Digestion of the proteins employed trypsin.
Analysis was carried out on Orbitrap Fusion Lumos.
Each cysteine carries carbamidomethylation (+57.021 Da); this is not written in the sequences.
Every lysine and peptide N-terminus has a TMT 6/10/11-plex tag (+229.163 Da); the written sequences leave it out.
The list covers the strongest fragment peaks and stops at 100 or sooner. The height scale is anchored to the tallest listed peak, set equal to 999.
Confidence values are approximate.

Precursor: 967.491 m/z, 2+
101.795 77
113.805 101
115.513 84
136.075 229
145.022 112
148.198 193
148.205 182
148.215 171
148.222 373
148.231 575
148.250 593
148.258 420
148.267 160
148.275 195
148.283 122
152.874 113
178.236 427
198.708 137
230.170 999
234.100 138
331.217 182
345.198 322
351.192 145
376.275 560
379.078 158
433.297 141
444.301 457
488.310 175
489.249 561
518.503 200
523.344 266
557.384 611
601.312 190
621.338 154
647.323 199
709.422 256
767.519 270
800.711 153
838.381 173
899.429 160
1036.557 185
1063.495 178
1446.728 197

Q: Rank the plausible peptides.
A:
1) DGSPPSEYYWFK - very high, 99%

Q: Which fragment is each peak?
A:
- y1, 376.275
- y2, 523.344
- y3, 709.422
- b1, 345.198
- b3, 489.249
- b7, 899.429
- imm. Y, 136.075
- cleaved tag, 230.170

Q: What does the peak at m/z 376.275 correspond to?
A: The identity of the m/z 376.275 peak is y1: the last residue (K), charge 1+.